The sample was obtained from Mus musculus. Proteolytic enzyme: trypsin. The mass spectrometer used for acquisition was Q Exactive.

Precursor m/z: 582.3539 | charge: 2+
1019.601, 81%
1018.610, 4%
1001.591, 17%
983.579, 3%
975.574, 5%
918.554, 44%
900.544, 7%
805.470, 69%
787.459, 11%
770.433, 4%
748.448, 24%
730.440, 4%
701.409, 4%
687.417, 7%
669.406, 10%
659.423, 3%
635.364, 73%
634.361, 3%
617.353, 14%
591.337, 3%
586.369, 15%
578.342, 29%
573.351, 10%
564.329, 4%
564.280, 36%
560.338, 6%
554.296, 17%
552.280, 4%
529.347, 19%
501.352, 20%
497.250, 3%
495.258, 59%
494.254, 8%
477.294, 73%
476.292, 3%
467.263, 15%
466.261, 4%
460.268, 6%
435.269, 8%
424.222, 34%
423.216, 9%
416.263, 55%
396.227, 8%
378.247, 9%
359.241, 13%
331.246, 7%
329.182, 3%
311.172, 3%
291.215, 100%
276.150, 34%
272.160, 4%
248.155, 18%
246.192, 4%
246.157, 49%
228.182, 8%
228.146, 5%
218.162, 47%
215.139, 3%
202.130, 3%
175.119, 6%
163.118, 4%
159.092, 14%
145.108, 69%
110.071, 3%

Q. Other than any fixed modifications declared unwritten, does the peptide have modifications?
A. Yes, it has an iTRAQ 4-plex tag on the N-terminus and an iTRAQ 4-plex tag on K8.

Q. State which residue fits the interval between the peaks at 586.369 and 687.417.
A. A difference of 101.048 is observed; it matches threonine (T), residue mass 101.048.

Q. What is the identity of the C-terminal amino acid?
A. Lysine, written K.

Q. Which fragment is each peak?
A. 145.108 -> whole tag; 159.092 -> Imm-W; 218.162 -> a1+; 246.157 -> b1+; 272.160 -> int. LGT; 291.215 -> y1+; 329.182 -> int. GLGT; 331.246 -> a2+; 359.241 -> b2+; 416.263 -> b3+; 460.268 -> y2-NH3+; 477.294 -> y2+; 501.352 -> a4+; 529.347 -> b4+; 573.351 -> prec-H2O++; 578.342 -> y3+; 586.369 -> b5+; 617.353 -> y4-H2O+; 635.364 -> y4+; 659.423 -> a6+; 669.406 -> b6-H2O+; 687.417 -> b6+; 730.440 -> y5-H2O+; 748.448 -> y5+; 787.459 -> y6-H2O+; 805.470 -> y6+; 900.544 -> y7-H2O+; 918.554 -> y7+

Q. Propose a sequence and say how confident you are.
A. (+144.10)-TLGLGTWK(+144.10) (very strong)

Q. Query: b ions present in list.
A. b1, b2, b3, b4, b5 and b6.

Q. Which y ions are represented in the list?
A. y1, y2, y3, y4, y5, y6 and y7.

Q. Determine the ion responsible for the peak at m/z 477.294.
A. The signal at m/z 477.294 corresponds to y2+, namely the last 2 residues (WK), charge 1+.